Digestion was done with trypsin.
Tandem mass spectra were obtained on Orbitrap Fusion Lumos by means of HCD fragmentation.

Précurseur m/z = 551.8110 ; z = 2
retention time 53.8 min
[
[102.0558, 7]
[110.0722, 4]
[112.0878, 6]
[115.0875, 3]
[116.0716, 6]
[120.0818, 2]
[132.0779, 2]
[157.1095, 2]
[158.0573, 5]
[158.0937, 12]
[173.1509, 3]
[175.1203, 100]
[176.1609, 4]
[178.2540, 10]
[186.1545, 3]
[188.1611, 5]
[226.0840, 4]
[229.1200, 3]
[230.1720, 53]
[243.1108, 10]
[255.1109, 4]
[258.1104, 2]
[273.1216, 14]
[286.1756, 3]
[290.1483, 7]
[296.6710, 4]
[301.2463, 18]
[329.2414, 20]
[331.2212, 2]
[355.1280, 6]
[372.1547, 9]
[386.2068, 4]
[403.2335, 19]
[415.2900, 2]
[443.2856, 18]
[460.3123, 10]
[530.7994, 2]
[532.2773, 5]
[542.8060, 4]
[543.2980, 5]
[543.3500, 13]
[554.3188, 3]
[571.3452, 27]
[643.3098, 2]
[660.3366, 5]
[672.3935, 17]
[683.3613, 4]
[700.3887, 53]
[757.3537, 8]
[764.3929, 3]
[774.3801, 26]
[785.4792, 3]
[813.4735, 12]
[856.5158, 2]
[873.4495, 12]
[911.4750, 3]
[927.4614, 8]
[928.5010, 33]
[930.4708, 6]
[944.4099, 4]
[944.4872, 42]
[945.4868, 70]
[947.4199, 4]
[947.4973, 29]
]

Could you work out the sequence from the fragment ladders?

The precursor, m/z 551.8110 with charge state 2+, has neutral mass 1101.607 Da.

For the y series, read from the C-terminus and start from water plus a proton (19.018):
y1 175.1203: +156.1025 = R
y2 290.1483: +115.0280 = D
y3 403.2335: +113.0852 = L/I
y4 532.2773: +129.0438 = E
y5 660.3366: +128.0593 = Q
y6 774.3801: +114.0435 = N
What is left from the last y ion to MH+: 328.23 = V with the terminal +229.16

The b ladder begins at 1.007 (a proton) and is read from the N-terminus:
b1 329.2414: +328.2341 = V with the terminal +229.16
b2 443.2856: +114.0442 = N
b3 571.3452: +128.0596 = Q
b4 700.3887: +129.0435 = E
b5 813.4735: +113.0848 = L/I
b6 928.5010: +115.0275 = D
What remains between the final b ion and the whole peptide (MH+, less water)? 156.10 = R

The matching peptide is [TMT6plex]-VNQEIDR; 1101.598 Da is its calculated mass. These steps cannot tell L from I.

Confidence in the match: 99%
Annotated peaks: 175.1203 [y1] | 230.1720 [intact tag] | 700.3887 [b4] | 928.5010 [b6] | 571.3452 [b3] | 774.3801 [y6] | 329.2414 [b1] | 403.2335 [y3] | 301.2463 [a1] | 443.2856 [b2] | 672.3935 [a4] | 273.1216 [y2-NH3] | 543.3500 [a3] | 813.4735 [b5] | 158.0937 [y1-NH3] | 243.1108 [internal-NQ] | 372.1547 [internal-NQE] | 757.3537 [y6-NH3] | 290.1483 [y2] | 102.0558 [imm(E)] | 112.0878 [imm(R-NH3)] | 532.2773 [y4] | 543.2980 [precursor-NH3^2] | 660.3366 [y5] | 386.2068 [y3-NH3] | 683.3613 [b4-NH3] | 542.8060 [precursor-H2O^2] | 911.4750 [b6-NH3] | 785.4792 [a5] | 554.3188 [b3-NH3] | 229.1200 [internal-ID] | 258.1104 [internal-QE] | 643.3098 [y5-NH3] | 415.2900 [a2] | 157.1095 [y1-H2O]